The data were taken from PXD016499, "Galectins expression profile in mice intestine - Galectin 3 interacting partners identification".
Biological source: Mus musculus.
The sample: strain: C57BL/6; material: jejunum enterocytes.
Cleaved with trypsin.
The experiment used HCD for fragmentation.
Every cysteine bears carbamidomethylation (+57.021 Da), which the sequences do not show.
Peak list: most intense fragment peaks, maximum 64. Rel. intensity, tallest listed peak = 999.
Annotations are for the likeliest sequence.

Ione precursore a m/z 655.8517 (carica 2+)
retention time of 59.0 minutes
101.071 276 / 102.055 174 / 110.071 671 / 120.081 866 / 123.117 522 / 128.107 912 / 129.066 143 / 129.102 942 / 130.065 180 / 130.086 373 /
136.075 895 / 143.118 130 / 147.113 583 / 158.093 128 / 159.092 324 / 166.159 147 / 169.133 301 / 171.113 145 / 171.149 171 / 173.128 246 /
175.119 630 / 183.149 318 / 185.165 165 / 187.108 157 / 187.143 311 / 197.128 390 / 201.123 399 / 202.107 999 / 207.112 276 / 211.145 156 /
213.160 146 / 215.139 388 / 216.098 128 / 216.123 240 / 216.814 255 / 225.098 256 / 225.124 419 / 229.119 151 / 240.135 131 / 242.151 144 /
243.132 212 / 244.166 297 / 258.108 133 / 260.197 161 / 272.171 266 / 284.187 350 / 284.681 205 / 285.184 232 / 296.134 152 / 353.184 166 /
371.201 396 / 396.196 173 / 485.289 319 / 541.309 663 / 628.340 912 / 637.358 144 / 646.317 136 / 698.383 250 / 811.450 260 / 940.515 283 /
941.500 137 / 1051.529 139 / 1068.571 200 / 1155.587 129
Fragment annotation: y1-H2O (129.102); a1 (128.107); immonium H (110.071); y1 (147.113); b2-H2O (225.124); y3 (371.201); a2 (215.139); y1-NH3 (130.086); b8 (940.515); immonium Q (101.071); y6 (698.383); b2 (243.132); y9 (1068.571); immonium E (102.055); b3-H2O (353.184); y9-NH3 (1051.529); y10 (1155.587)
Top candidate: (ac)-LSQELDLVSHK
Assignment confidence: fair, 70%
Also possible: n/a
Precursor neutral mass: 1309.689 Da